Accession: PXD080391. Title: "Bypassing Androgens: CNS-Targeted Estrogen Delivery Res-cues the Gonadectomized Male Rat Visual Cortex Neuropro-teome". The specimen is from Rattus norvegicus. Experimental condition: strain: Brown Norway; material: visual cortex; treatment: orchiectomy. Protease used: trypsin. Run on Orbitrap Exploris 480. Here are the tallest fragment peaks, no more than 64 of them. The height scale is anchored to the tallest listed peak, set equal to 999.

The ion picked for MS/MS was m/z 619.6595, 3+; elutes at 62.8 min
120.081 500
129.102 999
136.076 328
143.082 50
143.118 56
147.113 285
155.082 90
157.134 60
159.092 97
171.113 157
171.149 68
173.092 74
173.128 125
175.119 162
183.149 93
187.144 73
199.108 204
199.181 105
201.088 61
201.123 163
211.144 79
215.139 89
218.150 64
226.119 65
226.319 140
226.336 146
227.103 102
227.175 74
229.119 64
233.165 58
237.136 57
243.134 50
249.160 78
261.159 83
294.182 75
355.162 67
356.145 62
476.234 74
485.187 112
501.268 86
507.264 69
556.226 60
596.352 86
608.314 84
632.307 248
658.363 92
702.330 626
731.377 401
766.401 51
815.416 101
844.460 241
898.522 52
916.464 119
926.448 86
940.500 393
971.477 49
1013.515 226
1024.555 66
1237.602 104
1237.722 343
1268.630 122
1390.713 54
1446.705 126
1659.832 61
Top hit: KGESVMVLPTLPEEEAK
Est. probability: 99%
Calculated monoisotopic mass: 1855.9601 Da; Mass error: -1.9 ppm; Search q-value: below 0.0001; From protein: Peroxiredoxin-6 (Prdx6, O35244); Position in protein: 183-199; Protein's organism: Rattus norvegicus; Precursor neutral mass: 1855.957 Da; Residues the ladder does not order: K1-V5, P12-E13
Fragment matches: y1-H2O = 129.102, y6 = 702.330, b7 = 731.377, y1 = 147.113, b6 = 632.307, b8 = 844.460, y9 = 1013.515, y2-NH3 = 201.123, y8 = 916.464, PEEE internal = 485.187, y7 = 815.416, b5 = 501.268, y4 = 476.234, y9^2+ = 507.264, b10-H2O = 1024.555, y2 = 218.150, PEE internal = 356.145, PEEEA internal = 556.226